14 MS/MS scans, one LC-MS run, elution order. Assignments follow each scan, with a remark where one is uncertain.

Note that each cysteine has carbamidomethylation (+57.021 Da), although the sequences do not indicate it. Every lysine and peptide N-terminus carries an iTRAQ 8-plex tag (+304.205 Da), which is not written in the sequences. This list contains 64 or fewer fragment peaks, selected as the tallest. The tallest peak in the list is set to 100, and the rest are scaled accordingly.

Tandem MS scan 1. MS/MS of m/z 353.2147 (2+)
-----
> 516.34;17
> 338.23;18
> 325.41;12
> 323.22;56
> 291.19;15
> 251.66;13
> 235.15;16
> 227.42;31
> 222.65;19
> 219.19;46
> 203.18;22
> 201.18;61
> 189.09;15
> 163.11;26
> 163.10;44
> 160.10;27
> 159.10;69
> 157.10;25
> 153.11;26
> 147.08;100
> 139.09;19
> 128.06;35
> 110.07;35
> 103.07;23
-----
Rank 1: no peptide assigned

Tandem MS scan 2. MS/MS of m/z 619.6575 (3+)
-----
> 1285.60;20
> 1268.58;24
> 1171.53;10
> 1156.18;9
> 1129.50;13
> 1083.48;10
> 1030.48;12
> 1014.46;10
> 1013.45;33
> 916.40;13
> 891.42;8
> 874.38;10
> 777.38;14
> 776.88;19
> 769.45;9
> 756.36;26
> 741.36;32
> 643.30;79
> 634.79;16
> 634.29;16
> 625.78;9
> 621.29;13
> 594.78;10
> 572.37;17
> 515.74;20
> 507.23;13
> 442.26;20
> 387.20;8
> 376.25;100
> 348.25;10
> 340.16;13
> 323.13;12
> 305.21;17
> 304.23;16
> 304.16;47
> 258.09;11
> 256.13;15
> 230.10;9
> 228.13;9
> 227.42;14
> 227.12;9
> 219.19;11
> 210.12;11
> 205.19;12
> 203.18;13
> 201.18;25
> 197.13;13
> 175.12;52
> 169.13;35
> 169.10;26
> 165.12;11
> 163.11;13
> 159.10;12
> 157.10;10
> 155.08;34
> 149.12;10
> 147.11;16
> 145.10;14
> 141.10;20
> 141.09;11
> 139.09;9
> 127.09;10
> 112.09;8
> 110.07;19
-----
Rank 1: APVPGTPCPSREER
Certainty: 90%
Could also be: nothing close
Mods: only the fixed ones
Interpreted peaks: 376.25 b1; 643.30 y11++; 175.12 y1; 304.16 y2; 169.13 int PV-CO; 155.08 int PG; 1013.45 y8-NH3; 741.36 y13++; 756.36 y6-NH3; 1268.58 y11-NH3; 515.74 y8++; 1285.60 y11; 572.37 b3; 305.21 tag ion; 634.79 y11-NH3++; 634.29 y11-H2O++; 256.13 int PGT; 916.40 y7-NH3; 507.23 y8-NH3++; 197.13 int PV; 1030.48 y8; 258.09 int PC; 127.09 int PG-CO; 1171.53 y10-NH3; 594.78 y10++; 348.25 a1; 230.10 int PC-CO; 112.09 imm. R-NH3; 387.20 y6++

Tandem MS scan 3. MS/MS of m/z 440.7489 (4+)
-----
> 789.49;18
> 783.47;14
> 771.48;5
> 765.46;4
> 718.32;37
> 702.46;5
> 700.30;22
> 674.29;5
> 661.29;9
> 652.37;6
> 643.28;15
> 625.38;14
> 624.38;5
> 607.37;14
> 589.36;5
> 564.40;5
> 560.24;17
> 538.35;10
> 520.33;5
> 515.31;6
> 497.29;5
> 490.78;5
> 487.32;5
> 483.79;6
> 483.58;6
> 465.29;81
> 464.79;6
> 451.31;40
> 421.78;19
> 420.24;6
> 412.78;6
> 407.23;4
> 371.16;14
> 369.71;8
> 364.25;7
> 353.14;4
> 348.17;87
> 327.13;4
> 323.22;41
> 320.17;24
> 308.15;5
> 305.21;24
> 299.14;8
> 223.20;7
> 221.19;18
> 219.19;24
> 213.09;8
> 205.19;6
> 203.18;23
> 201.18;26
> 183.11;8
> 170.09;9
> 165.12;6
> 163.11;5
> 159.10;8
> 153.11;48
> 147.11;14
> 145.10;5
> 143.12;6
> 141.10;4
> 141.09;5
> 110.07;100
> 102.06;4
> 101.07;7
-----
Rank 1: unassigned

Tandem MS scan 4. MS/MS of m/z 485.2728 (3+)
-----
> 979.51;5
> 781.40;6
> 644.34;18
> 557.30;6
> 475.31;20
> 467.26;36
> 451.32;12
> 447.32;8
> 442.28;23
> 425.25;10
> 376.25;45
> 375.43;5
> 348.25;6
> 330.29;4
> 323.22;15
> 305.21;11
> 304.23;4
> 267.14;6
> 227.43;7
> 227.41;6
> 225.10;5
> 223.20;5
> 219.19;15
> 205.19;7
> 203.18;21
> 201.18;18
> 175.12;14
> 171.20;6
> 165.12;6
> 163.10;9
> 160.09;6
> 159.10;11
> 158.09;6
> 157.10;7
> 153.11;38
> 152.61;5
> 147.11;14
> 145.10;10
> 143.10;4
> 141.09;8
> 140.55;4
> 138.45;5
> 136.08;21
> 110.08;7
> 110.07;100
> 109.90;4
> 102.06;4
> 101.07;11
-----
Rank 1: AVPTHSDLGPR
Certainty: 95%
Could also be: nothing close
Mods: only the fixed ones
Interpreted peaks: 110.07 imm. H; 376.25 b1; 442.28 y4; 475.31 b2; 644.34 y6; 175.12 y1; 425.25 y4-NH3; 447.32 a2; 557.30 y5; 158.09 y1-NH3; 781.40 y7; 348.25 a1; 225.10 int HS; 979.51 y9

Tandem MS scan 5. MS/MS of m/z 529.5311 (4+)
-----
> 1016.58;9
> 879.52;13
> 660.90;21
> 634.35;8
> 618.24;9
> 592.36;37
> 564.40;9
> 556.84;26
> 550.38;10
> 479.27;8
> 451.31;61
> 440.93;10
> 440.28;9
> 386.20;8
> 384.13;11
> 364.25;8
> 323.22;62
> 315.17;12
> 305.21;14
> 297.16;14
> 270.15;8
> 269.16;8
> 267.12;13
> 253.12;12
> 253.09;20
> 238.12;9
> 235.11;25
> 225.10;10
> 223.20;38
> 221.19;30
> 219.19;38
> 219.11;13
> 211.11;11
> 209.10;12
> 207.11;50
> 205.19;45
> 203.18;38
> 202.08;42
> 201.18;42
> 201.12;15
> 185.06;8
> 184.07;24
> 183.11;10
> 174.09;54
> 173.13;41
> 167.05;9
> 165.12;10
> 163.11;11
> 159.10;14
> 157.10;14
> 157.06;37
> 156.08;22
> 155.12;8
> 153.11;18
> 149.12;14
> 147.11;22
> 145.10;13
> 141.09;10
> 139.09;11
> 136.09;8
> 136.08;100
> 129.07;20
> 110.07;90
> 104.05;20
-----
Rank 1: unknown

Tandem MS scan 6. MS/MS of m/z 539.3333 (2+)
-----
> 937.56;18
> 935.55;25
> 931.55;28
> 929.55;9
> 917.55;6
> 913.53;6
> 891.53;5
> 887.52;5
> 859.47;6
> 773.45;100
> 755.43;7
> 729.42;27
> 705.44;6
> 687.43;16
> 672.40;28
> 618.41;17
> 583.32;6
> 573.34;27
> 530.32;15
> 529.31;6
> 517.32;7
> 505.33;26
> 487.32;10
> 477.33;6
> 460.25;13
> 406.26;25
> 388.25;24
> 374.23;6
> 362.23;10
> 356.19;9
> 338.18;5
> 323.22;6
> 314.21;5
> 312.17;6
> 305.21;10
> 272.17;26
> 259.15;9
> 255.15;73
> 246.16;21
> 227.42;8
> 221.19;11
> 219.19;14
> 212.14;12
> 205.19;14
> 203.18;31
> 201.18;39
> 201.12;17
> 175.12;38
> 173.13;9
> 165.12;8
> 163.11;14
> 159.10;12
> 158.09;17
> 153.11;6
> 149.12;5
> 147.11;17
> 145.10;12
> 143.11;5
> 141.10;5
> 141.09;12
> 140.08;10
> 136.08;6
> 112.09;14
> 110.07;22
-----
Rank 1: TVLSTPR
Certainty: 90%
Could also be: nothing close
Mods: only the fixed ones
Interpreted peaks: 255.15 y2-NH3; 175.12 y1; 672.40 y6; 573.34 y5; 505.33 b2; 272.17 y2; 406.26 b1; 158.09 y1-NH3; 618.41 b3; 687.43 b4-H2O; 530.32 precursor-H2O++; 112.09 imm. R-NH3; 460.25 y4; 487.32 b2-H2O; 305.21 tag ion; 356.19 y3-NH3; 705.44 b4; 477.33 a2

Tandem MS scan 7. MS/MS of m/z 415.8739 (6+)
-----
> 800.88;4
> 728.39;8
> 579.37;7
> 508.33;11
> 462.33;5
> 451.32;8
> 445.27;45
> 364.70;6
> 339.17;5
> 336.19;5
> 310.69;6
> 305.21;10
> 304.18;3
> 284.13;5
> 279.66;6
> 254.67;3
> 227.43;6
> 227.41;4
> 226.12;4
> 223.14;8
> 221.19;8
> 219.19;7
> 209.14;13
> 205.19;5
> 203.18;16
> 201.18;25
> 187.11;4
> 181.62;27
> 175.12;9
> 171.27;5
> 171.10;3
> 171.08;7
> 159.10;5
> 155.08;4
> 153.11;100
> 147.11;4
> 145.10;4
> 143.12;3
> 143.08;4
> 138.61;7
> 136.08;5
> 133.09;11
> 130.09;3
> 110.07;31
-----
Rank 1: unknown

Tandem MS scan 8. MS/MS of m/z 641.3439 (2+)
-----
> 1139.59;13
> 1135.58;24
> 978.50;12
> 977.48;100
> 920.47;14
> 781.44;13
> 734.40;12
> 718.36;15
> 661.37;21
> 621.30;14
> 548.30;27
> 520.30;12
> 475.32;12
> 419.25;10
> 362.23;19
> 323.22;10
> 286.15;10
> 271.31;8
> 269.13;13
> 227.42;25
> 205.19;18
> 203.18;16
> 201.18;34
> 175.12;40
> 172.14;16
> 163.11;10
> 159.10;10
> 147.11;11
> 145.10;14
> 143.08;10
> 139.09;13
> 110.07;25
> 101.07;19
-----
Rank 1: GGELFGNQR
Certainty: 70%
Could also be: anything else (prob. 30%)
Interpreted peaks: 175.12 y1; 548.30 b3; 661.37 b4; 101.07 imm. Q; 362.23 b1; 920.47 y8; 621.30 y5; 734.40 y6; 520.30 a3; 419.25 b2; 286.15 y2-NH3

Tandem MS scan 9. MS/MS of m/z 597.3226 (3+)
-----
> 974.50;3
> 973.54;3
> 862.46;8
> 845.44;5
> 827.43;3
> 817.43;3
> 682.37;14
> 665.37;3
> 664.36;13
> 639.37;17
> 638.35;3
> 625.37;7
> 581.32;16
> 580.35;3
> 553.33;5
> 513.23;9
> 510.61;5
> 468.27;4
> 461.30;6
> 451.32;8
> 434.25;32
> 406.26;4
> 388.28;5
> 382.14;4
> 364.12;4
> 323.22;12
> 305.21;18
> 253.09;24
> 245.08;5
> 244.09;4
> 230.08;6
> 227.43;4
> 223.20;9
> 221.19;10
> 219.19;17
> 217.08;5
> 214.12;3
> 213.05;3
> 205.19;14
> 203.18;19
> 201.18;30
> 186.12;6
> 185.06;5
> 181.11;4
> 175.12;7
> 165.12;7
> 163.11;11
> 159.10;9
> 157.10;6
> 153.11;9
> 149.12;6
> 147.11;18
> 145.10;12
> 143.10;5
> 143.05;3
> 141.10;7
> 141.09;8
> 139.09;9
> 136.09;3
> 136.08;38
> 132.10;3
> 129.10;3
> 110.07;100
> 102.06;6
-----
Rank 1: EFTYKHDEL
Certainty: 70%
Could also be: anything else (prob. 30%)
Interpreted peaks: 110.07 imm. H; 136.08 imm. Y; 434.25 b1; 639.37 b5++; 581.32 b2; 682.37 b3; 664.36 b3-H2O; 513.23 y4; 102.06 imm. E; 553.33 a2; 845.44 b4; 364.12 int HDE-H2O; 382.14 int HDE; 406.26 a1; 827.43 b4-H2O; 817.43 a4; 132.10 y1

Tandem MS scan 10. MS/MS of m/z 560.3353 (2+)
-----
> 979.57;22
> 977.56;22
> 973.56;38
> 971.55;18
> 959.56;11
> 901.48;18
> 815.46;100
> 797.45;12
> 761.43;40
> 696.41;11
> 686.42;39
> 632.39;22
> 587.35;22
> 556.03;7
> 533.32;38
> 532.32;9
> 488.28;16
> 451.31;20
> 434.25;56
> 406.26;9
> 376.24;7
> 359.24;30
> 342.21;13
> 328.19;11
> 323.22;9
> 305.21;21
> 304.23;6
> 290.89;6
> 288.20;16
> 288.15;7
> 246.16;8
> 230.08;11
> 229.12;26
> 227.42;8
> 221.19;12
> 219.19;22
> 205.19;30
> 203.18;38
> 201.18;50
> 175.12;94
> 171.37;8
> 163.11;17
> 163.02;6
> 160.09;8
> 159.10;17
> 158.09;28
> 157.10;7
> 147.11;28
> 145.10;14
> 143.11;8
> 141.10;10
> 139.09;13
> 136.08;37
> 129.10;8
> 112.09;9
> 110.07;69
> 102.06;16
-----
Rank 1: EVVELAR
Certainty: 90%
Could also be: nothing close
Mods: only the fixed ones
Interpreted peaks: 175.12 y1; 434.25 b1; 761.43 b4; 686.42 y6; 533.32 b2; 359.24 y3; 158.09 y1-NH3; 632.39 b3; 587.35 y5; 305.21 tag ion; 488.28 y4; 102.06 imm. E; 342.21 y3-NH3; 328.19 int VVE; 112.09 imm. R-NH3; 406.26 a1; 246.16 y2

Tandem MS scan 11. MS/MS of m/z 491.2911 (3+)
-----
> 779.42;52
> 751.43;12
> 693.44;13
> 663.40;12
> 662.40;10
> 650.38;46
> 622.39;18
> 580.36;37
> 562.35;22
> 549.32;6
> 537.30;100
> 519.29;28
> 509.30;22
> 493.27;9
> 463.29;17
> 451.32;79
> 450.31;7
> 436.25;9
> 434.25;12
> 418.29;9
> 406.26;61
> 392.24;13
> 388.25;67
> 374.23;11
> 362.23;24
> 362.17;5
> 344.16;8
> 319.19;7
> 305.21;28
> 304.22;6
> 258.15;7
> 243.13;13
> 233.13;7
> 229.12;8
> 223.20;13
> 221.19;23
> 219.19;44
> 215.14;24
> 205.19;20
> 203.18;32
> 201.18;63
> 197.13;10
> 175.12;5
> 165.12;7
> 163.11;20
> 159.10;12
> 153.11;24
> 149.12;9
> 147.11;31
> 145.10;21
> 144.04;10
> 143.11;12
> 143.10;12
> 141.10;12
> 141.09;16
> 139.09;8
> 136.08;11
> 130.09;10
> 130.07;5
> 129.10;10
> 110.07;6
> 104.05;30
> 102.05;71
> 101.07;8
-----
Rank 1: TMLELEK
Certainty: 90%
Could also be: nothing close
Mods: only the fixed ones
Interpreted peaks: 537.30 b2; 451.32 y1; 102.05 imm. E; 406.26 b1; 779.42 b4; 650.38 b3; 580.36 y2; 104.05 imm. M; 519.29 b2-H2O; 305.21 tag ion; 562.35 y2-H2O; 509.30 a2; 622.39 a3; 693.44 y3; 751.43 a4

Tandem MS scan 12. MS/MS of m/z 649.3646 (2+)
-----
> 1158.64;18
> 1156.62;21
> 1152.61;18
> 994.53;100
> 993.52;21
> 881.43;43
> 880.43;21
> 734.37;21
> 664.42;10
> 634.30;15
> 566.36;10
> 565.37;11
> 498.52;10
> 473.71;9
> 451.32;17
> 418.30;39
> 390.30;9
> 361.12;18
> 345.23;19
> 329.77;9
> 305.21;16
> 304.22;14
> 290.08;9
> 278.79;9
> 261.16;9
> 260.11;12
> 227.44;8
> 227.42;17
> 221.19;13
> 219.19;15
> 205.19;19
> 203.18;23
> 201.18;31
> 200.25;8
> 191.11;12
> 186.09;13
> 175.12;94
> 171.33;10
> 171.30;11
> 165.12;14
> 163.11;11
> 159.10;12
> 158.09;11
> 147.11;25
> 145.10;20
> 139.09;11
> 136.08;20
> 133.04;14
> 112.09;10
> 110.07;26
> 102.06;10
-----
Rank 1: LFVCEAVR
Certainty: 45%
Could also be: anything else (prob. 55%)
Interpreted peaks: 175.12 y1; 418.30 b1; 880.43 y7; 345.23 y3; 361.12 int CEA; 305.21 tag ion; 634.30 y5; 133.04 imm. C(cam); 158.09 y1-NH3; 565.37 b2; 112.09 imm. R-NH3; 664.42 b3; 102.06 imm. E; 390.30 a1

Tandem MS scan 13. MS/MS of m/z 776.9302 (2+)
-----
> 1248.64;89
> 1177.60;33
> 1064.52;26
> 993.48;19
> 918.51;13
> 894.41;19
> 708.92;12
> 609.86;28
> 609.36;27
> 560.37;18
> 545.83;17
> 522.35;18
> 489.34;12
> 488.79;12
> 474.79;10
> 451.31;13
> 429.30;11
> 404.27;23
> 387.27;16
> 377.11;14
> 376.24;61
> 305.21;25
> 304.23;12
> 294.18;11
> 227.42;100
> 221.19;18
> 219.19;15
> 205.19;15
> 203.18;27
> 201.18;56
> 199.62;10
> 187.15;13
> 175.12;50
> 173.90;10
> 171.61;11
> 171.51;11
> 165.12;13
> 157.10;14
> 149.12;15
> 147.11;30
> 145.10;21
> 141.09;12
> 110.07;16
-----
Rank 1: ALAVMSCEVLR
Certainty: 75%
Could also be: anything else (prob. 25%)
Interpreted peaks: 376.24 b1; 175.12 y1; 1177.60 y10; 1064.52 y9; 993.48 y8; 894.41 y7; 560.37 b3; 387.27 y3; 377.11 int SCE; 489.34 b2

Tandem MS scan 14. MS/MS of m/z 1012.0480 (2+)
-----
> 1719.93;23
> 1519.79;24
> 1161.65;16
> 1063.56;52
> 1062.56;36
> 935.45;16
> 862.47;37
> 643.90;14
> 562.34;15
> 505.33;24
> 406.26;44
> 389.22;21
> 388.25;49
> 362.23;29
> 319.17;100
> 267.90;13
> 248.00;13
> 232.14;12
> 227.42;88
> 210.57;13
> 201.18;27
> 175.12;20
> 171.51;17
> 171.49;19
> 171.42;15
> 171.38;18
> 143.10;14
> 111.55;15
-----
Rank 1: TVGWNVPVGYLVDSGR
Certainty: 98%
Could also be: nothing close
Mods: only the fixed ones
Interpreted peaks: 319.17 y3; 406.26 b1; 862.47 b5; 1062.56 y10; 505.33 b2; 175.12 y1; 562.34 b3; 232.14 y2

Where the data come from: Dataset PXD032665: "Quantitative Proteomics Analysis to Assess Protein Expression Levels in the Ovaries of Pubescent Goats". Species of origin: Capra hircus. Protein cleavage by trypsin. Instrument: Q Exactive HF.